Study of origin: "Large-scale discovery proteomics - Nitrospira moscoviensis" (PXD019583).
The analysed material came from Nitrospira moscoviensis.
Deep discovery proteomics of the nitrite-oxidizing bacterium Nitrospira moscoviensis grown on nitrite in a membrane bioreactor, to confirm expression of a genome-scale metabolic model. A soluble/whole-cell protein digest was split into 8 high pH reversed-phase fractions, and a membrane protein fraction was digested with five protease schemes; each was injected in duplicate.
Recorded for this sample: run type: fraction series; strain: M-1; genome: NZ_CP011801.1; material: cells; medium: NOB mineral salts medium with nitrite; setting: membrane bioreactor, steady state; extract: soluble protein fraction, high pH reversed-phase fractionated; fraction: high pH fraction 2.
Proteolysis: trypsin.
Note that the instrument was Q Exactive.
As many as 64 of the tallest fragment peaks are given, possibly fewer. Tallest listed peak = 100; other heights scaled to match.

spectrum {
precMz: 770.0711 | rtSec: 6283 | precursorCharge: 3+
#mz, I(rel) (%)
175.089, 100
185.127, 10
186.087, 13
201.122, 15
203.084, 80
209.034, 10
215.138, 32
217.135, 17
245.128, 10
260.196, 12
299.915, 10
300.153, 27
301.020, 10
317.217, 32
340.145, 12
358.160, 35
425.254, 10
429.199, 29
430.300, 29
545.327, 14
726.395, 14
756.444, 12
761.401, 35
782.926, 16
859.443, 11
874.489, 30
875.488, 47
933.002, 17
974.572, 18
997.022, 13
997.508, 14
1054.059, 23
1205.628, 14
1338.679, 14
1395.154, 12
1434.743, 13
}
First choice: unassigned